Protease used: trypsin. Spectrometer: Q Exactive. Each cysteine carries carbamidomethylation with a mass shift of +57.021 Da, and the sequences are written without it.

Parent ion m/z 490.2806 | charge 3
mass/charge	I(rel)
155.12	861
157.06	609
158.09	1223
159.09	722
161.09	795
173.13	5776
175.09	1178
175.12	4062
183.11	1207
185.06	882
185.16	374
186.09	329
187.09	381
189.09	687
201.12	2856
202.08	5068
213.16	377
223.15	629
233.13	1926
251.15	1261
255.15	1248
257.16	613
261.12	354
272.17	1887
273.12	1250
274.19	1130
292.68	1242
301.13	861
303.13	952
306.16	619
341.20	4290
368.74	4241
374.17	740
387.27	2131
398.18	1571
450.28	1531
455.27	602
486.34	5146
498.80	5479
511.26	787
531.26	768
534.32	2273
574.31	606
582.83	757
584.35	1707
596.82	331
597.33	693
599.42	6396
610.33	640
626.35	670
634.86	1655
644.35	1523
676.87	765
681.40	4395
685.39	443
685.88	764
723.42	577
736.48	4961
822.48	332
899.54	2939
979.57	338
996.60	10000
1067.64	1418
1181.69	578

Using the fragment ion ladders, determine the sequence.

The precursor at m/z 490.2806 with charge 3+ has a neutral mass of 1467.820 Da.

Stepping through the y ions from the C-terminus, beginning from water plus a proton (19.018):
y1 175.12: +156.10 = R
y2 274.19: +99.07 = V
y3 387.27: +113.08 = L/I
y4 486.34: +99.07 = V
y5 599.42: +113.08 = L/I
y6 736.48: +137.06 = H
y7 899.54: +163.06 = Y
y8 996.60: +97.06 = P
y9 1067.64: +71.04 = A
MH+ exceeds the last y ion by 401.19, corresponding to unidentified residues

Together the steps give [401.19]APYHLVLVR, with each open stretch written as its mass. Any L could be I.

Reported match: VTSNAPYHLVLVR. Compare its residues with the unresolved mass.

VTSN accounts for the 401.19 gap (calc. 401.191).
The peptide's calculated mass is 1467.820 Da.

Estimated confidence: 0.99
Explained peaks: 996.60 -> y8+, 599.42 -> y5+, 173.13 -> a2+, 498.80 -> y8++, 486.34 -> y4+, 202.08 -> internal SN, 736.48 -> y6+, 368.74 -> y6++, 175.12 -> y1+, 899.54 -> y7+, 201.12 -> b2+, 534.32 -> y9++, 387.27 -> y3+, 233.13 -> internal PY-CO, 634.86 -> y11++, 398.18 -> internal PYH, 450.28 -> y7++, 1067.64 -> y9+, 251.15 -> internal HL, 273.12 -> internal SNA, 158.09 -> y1-NH3+, 183.11 -> b2-H2O+, 274.19 -> y2+, 303.13 -> internal TSN, 301.13 -> internal YH, 161.09 -> internal TS-CO, 511.26 -> internal PYHL, 676.87 -> y12-NH3++, 582.83 -> y10-NH3++, 374.17 -> internal TSNA, 189.09 -> internal TS, 626.35 -> y11-NH3++, 610.33 -> internal PYHLV, 223.15 -> internal HL-CO, 257.16 -> y2-NH3+, 723.42 -> internal PYHLVL, 685.39 -> y12++, 213.16 -> internal LV, 185.16 -> internal LV-CO, 261.12 -> internal PY, 979.57 -> y8-NH3+, 186.09 -> internal NA